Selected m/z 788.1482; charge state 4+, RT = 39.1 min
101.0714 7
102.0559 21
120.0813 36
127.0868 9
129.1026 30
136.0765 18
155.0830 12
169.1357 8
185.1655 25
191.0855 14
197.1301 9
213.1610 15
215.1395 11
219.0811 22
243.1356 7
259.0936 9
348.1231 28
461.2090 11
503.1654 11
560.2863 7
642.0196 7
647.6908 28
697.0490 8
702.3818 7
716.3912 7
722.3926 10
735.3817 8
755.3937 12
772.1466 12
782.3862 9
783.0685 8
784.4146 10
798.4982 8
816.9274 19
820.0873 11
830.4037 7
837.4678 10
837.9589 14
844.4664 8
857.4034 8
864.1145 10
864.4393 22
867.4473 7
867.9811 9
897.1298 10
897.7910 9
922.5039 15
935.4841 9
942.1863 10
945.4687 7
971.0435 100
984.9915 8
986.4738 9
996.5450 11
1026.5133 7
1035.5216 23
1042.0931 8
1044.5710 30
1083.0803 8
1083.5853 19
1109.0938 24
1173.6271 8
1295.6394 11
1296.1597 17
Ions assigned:
m/z 716.3912: y11^2
m/z 837.4678: y13^2 +LE
m/z 922.5039: y15^2 +GL
m/z 971.0435: y16^2 +P
m/z 647.6908: y16^3
m/z 1044.5710: y17^2 +F
m/z 1109.0938: y18^2 +E
m/z 1173.6271: y19^2 +E
m/z 1295.6394: y21^2 +DE
m/z 864.1145: y21^3
m/z 897.1298: y22^3 +V
m/z 219.0811: b2 +M(+15.99)A
m/z 348.1231: b3 +E
m/z 461.2090: b4 +L
m/z 155.0830: b2-64
m/z 191.0855: a2
m/z 772.1466: parent-64^4
m/z 503.1654: internal DEEE
m/z 101.0714: imm(Q)
m/z 102.0559: imm(E)
m/z 120.0813: imm(F)
Putative peptide: M(+15.99)AELVDEEEFPGLLERNLENKNQLFR
Confidence: 0.90
Mods: oxidation on M1
Monoisotopic mass: 3148.5499 Da
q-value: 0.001
Protein: Adenylosuccinate synthetase (purA, A0A1M6D4E7)
Residues: 147-172
Neutral mass: 3148.564 Da

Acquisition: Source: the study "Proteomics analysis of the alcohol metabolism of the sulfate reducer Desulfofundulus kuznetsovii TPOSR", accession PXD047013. Sample: Desulfofundulus sp. TPOSR. Conditions of this sample: strain: TPOSR (DSM 110707); genome: GCF_011393055.1; material: cells; treatment: methanol (20 mM) as electron donor; time: mid-exponential phase. Proteolytic enzyme: trypsin. How were the spectra acquired? On Orbitrap Exploris 480, using HCD.